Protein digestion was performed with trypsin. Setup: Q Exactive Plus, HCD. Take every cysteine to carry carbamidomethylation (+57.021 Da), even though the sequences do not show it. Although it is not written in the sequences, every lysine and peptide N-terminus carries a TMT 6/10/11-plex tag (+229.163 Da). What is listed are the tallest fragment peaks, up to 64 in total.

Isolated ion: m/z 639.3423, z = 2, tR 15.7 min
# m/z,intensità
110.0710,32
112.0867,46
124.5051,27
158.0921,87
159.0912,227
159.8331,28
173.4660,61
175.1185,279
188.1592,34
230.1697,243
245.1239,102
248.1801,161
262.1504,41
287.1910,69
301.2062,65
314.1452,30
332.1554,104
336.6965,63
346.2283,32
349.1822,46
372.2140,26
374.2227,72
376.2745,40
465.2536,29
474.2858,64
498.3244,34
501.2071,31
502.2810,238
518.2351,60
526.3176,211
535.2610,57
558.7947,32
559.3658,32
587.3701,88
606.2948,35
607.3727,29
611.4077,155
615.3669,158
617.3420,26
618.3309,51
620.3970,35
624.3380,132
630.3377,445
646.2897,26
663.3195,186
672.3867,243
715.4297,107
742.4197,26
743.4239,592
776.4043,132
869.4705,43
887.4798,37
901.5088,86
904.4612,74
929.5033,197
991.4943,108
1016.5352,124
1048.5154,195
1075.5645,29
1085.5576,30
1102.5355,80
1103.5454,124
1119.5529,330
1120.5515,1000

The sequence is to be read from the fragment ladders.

The precursor m/z of 639.3423 at charge 2+ translates to a neutral mass of 1276.670 Da.

y ions: C-terminus first, starting mass water plus a proton (19.018):
y1 175.1185: +156.1007 = R
y2 262.1504: +87.0319 = S
y3 349.1822: +87.0318 = S
y4 535.2610: +186.0788 = W
y5 606.2948: +71.0338 = A
y6 663.3195: +57.0247 = G
y7 776.4043: +113.0848 = L/I
y8 904.4612: +128.0569 = Q
y9 991.4943: +87.0331 = S
Remaining mass between the last y ion and MH+: 286.18 = G with the terminal +229.16

b series read N-terminus first; origin at a proton (1.007):
b1 287.1910: +286.1837 = G with the terminal +229.16
b2 374.2227: +87.0317 = S
b3 502.2810: +128.0583 = Q
b4 615.3669: +113.0859 = L/I
b5 672.3867: +57.0198 = G
b6 743.4239: +71.0372 = A
b7 929.5033: +186.0794 = W
b8 1016.5352: +87.0319 = S
From the last b ion up to MH+ less water: 243.13 = possibly R + S

Peptide: GSQIGAWSSR | calculated mass: 1276.673 Da. These steps cannot tell L from I.

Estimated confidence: 0.99
Fragment matches:
| m/z | ion |
|---|---|
| 743.4239 | b6 |
| 630.3377 | precursor-H2O++ |
| 175.1185 | y1 |
| 230.1697 | cleaved tag |
| 672.3867 | b5 |
| 502.2810 | b3 |
| 159.0912 | imm. W |
| 929.5033 | b7 |
| 663.3195 | y6 |
| 615.3669 | b4 |
| 776.4043 | y7 |
| 1016.5352 | b8 |
| 991.4943 | y9 |
| 715.4297 | a6 |
| 332.1554 | y3-NH3 |
| 245.1239 | y2-NH3 |
| 587.3701 | a4 |
| 158.0921 | y1-NH3 |
| 901.5088 | a7 |
| 904.4612 | y8 |
| 374.2227 | b2 |
| 287.1910 | b1 |
| 474.2858 | a3 |
| 518.2351 | y4-NH3 |
| 535.2610 | y4 |
| 349.1822 | y3 |
| 112.0867 | imm. R-NH3 |
| 262.1504 | y2 |
| 606.2948 | y5 |
| 346.2283 | a2 |
| 1085.5576 | b9-H2O |
| 646.2897 | y6-NH3 |